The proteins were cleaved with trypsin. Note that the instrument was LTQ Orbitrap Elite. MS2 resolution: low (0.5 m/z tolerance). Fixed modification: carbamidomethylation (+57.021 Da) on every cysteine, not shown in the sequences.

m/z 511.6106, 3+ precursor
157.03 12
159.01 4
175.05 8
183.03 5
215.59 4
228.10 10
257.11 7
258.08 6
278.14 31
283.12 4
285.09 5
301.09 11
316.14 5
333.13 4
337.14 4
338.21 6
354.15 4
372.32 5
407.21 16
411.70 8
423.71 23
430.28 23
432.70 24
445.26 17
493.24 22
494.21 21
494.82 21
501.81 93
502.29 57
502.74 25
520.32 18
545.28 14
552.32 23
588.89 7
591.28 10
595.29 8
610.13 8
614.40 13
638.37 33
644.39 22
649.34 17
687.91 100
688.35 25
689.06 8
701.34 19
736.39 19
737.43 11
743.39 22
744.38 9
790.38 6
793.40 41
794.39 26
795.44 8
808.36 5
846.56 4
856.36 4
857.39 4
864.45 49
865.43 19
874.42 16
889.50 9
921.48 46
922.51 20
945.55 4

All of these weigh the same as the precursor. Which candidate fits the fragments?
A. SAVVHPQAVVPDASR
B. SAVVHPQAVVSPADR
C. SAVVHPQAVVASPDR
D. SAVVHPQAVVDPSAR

Choose D, SAVVHPQAVVDPSAR. Matching b and y ions: 18 for A, 17 for B, 17 for C and 21 for D.

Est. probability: 99%
Annotated peaks:
687.91: y13++
638.37: y12++
552.32: b11++
430.28: y4+
644.39: y6+
743.39: y7+
494.82: b10++
701.34: b7-H2O+
520.32: y10++
445.26: b9++
545.28: y5+
157.03: y1-H2O+
228.10: y2-H2O+
591.28: b6+
744.38: y7+ iso1
889.50: b9+
175.05: y1+
588.89: y11++
790.38: b8+
316.14: y3-NH3+
372.32: y7++
333.13: y3+
159.01: b2+
215.59: y4++